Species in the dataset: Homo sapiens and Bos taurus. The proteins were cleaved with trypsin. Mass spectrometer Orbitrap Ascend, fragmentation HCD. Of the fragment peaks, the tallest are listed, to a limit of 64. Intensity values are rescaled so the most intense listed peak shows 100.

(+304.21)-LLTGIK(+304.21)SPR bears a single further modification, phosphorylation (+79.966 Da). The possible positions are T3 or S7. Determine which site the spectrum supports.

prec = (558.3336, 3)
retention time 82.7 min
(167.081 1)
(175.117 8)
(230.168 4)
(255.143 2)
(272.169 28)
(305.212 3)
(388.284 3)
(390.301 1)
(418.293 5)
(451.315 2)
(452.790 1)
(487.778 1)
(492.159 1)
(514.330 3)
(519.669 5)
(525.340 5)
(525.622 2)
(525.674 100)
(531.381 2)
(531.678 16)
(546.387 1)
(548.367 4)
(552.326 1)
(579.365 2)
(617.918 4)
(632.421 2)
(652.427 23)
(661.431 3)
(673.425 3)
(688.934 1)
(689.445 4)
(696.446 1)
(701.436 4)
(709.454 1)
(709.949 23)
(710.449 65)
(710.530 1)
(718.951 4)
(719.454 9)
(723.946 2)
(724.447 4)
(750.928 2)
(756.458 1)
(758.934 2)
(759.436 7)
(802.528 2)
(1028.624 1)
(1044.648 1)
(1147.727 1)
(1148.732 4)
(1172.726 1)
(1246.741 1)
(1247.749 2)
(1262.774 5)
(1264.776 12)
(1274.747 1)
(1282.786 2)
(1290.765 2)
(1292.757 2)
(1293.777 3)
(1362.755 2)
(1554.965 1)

The evidence from b6++ at 617.918, b4+ at 689.445 and b5+ at 802.528 fits S7 and not T3. S7 carries the modification: (+304.21)-LLTGIK(+304.21)S(+79.97)PR.

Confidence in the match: confident, 99%
Peak assignments: y1+ (175.117) | y2-NH3+ (255.143) | y2+ (272.169) | whole tag (305.212) | a1+ (390.301) | b1+ (418.293) | precursor-H3PO4+++ (525.674) | b2+ (531.381) | int. IK(+304.21) (546.387) | precursor-H2O+++ (552.326) | y8-H3PO4++ (579.365) | b6++ (617.918) | b3+ (632.421) | b7-H3PO4++ (652.427) | b4+ (689.445) | b5+ (802.528) | y7-H3PO4+ (1044.648)